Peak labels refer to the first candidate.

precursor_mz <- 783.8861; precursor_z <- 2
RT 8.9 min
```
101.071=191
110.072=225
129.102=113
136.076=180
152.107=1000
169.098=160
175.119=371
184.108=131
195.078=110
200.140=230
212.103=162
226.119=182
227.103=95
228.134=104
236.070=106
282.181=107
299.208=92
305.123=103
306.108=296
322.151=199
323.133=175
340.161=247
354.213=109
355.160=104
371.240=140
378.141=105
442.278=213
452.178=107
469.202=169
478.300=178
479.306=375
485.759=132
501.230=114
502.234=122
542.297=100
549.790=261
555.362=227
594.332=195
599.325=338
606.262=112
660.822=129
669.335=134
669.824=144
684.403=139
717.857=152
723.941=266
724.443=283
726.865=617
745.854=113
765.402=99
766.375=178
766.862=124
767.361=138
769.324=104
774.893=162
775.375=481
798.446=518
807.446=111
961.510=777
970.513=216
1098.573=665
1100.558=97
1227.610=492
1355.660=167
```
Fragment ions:
imm. Q: 101.07
imm. H: 110.07
imm. Y: 136.08
y1: 175.12
a2: 184.11
b2-NH3: 195.08
b2: 212.10
int PQ: 226.12
b3-H2O: 322.15
b3-NH3: 323.13
b3: 340.16
y2-NH3: 354.21
int PQE: 355.16
y2: 371.24
y3: 442.28
b4-NH3: 452.18
b4: 469.20
y8++: 549.79
y4: 555.36
b5: 606.26
y10-H2O++: 669.34
y10-NH3++: 669.82
y5: 684.40
y11-H2O++: 717.86
y11++: 726.87
b6: 769.32
p-NH3++: 775.38
y6: 798.45
y7: 961.51
y8: 1098.57
y9: 1227.61
y10: 1355.66
Best match: NPQEHYNELAK(+68.03)R (very strong, 99%)
Modifications: crotonylation on K11; Intensity explained: 57%; Bonds covered: 11 of 11; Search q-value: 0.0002; Source protein: Phosphoglucomutase (pgm, P36938); Protein positions: 428-439

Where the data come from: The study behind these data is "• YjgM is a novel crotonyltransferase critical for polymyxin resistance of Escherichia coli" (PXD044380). Sampled organism(s): Escherichia coli. The enzyme used for digestion was trypsin. Peptides were fragmented with HCD and the spectra were recorded on Q Exactive.